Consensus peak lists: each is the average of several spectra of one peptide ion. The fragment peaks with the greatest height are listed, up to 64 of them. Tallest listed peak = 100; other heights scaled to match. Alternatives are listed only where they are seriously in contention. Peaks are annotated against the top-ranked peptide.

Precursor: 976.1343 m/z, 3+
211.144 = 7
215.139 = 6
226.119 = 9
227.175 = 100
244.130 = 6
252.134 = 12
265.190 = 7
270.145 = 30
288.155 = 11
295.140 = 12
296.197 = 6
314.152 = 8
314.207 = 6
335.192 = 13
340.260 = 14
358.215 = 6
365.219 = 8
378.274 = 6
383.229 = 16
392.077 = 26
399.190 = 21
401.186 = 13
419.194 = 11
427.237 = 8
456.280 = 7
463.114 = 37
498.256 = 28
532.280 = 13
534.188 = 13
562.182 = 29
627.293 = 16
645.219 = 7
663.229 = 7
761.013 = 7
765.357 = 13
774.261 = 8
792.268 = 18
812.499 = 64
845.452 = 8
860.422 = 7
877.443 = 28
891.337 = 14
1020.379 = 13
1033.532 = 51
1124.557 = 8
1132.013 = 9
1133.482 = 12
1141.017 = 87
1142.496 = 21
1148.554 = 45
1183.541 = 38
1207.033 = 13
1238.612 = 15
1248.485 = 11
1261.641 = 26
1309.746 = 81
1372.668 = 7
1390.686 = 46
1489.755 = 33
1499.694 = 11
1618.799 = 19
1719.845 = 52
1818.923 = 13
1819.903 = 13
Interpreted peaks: 227.175 is b2, 270.145 is int(LSS-H2O), 288.155 is int(LSS), 296.197 is int(LLS-H2O), 314.152 is y5^2+, 314.207 is int(LLS), 335.192 is y3, 340.260 is b3, 498.256 is y4, 627.293 is y5, 860.422 is y15^2+, 877.443 is y7, 1033.532 is y9, 1148.554 is y10, 1207.033 is y21^2+, 1261.641 is y11, 1372.668 is y12-H2O, 1390.686 is y12, 1489.755 is y13, 1618.799 is y14, 1719.845 is y15, 1818.923 is y16, 1819.903 is y16 isotope
Best hit: ILLSSM(ox)PGC(cys)AVTEVEIDGVLHEYSTK (prob. 0.98)
Elemental formula: C125H204N30O44S3; Calculated mass: 2925.3810 Da; Intensity explained: 45%; Bonds covered: 15 of 25; Protein match: DNA-directed RNA polymerase subunit alpha (rpoA, P0A7Z4); Species: Escherichia coli; Order not shown by the fragments: M6-A10, G18-V19, L20-H21, S24-K26

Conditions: The analysed material came from Escherichia coli. Dissociation method: HCD.